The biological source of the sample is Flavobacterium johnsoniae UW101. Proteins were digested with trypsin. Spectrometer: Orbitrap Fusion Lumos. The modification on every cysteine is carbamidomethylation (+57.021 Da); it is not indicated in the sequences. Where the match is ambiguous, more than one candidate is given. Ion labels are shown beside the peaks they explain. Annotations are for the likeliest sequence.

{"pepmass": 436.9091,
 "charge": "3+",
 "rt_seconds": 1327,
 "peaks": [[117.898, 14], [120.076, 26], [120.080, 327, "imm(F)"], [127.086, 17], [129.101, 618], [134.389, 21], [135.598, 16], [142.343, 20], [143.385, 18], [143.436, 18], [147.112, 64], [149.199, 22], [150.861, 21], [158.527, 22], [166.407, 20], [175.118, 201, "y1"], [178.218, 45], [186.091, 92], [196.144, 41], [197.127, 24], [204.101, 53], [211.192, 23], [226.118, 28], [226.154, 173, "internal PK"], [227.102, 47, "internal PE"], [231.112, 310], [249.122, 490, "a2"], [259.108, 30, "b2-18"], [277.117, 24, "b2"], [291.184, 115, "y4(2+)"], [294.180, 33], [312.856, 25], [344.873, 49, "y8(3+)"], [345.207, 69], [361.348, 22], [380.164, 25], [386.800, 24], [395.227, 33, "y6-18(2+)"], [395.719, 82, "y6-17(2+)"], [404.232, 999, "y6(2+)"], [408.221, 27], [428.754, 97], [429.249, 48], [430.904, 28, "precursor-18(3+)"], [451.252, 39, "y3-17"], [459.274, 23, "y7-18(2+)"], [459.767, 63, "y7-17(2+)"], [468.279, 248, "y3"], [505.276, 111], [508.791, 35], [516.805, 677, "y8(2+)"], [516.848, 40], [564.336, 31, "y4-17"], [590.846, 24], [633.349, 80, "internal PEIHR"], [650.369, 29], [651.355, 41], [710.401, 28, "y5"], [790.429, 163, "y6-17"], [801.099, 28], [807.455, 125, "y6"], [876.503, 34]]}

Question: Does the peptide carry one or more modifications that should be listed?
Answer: Negative.

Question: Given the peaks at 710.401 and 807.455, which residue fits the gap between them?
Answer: With a residue mass of 97.053, proline (P) matches the gap of 97.054.

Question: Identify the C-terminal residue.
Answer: Arginine, written R.

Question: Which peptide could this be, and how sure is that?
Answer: EFPKPEIHRR - almost certain